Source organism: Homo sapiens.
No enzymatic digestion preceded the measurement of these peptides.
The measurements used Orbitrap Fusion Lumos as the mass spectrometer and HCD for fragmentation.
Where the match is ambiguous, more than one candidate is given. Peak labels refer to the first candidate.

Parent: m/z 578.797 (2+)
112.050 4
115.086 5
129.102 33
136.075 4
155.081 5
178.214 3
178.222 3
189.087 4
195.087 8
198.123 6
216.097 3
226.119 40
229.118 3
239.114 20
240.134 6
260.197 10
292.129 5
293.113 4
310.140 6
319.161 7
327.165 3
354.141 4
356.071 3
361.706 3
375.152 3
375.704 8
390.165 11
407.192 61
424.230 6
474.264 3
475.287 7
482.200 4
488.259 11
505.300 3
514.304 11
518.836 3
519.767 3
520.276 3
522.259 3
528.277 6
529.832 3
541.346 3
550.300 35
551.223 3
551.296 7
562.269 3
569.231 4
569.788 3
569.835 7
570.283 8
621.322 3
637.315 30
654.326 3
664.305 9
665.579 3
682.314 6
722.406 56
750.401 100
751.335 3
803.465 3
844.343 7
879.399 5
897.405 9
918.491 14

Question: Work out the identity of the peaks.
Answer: 136.08 (Imm-Y) | 198.12 (internal PQ-CO) | 226.12 (internal PQ) | 292.13 (y2-H2O) | 293.11 (y2-NH3) | 310.14 (y2) | 319.16 (b5++) | 375.70 (b6++) | 390.17 (y3-NH3) | 407.19 (y3) | 424.23 (b7++) | 488.26 (b8++) | 520.28 (y4) | 528.28 (y8++) | 569.79 (precursor-H2O++) | 570.28 (precursor-NH3++) | 637.32 (b5) | 722.41 (a6) | 750.40 (b6)

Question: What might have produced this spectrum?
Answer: TRNQHIPQY
Conf.: 95%
Apparently also in the isolation window: THDQSISQKL, charge 2, m/z 578.80; its peaks: 239.11 (b2) | 260.20 (y2) | 354.14 (b3) | 475.29 (y4) | 482.20 (b4) | 569.23 (b5) | 682.31 (b6) | 803.47 (y7) | 897.41 (b8) | 918.49 (y8)